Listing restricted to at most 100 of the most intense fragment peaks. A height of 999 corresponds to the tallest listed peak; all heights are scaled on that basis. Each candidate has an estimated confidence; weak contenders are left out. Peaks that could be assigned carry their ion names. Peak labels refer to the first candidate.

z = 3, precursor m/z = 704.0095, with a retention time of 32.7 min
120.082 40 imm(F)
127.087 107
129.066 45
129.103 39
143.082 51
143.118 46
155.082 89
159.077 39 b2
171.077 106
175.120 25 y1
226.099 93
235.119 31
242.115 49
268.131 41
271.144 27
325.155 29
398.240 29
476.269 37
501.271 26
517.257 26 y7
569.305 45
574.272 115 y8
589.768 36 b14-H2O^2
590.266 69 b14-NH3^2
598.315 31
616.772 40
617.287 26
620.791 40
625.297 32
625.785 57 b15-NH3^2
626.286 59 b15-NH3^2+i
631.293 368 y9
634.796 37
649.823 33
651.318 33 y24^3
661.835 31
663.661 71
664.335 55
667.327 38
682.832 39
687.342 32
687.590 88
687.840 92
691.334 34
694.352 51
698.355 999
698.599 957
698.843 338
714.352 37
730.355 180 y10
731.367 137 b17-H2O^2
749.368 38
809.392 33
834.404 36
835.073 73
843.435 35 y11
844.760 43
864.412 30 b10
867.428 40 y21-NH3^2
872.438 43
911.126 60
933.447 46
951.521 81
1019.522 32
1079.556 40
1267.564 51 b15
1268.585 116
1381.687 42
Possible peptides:
1) ASSGGGSRGFTSGSAIVGGGGGGGGR: 0.90
Mods: none
Calculated monoisotopic mass: 2108.9948 Da
Bonds covered: 8 of 25
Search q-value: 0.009
Organism: Pogona vitticeps
Residues the ladder does not order: A1-S2, S3-F10, T11-A15

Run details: Species in the dataset: Anolis carolinensis and Pogona vitticeps. Sample details: material: back skin. Digestion of the proteins employed trypsin. Peptides were fragmented with HCD and the spectra were recorded on Orbitrap Exploris 480.